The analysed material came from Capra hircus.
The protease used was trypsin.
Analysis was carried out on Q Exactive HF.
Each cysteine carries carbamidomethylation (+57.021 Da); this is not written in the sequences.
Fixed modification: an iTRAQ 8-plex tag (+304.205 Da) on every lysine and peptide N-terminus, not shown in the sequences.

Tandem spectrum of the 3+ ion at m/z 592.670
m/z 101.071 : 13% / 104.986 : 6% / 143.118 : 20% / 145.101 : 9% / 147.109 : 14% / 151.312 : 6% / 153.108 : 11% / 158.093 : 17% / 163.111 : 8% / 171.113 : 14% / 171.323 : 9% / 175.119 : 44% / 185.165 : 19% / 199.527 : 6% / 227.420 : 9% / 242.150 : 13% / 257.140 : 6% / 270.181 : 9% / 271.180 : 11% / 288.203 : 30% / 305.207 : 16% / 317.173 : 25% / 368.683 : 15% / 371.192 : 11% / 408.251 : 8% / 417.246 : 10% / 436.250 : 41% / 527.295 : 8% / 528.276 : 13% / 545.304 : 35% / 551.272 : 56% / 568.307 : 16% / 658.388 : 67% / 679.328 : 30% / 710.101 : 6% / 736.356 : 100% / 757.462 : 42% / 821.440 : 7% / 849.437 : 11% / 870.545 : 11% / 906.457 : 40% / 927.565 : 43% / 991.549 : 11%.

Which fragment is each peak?
101.071 -> imm(Q) | 143.118 -> int(GI-CO) | 158.093 -> y1-NH3 | 171.113 -> int(GI) | 175.119 -> y1 | 242.150 -> int(LQ) | 270.181 -> int(GLV) | 271.180 -> y2-NH3 | 288.203 -> y2 | 371.192 -> int(LQE) | 408.251 -> a1 | 417.246 -> y3 | 436.250 -> b1 | 527.295 -> y4-H2O | 528.276 -> y4-NH3 | 545.304 -> y4 | 551.272 -> b2 | 658.388 -> y5 | 679.328 -> b3 | 736.356 -> b4 | 757.462 -> y6 | 849.437 -> b5 | 870.545 -> y7 | 906.457 -> b6 | 927.565 -> y8

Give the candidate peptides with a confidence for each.
1. MDQGIGLVLQELR (confidence 99%)

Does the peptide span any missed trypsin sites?
There are none.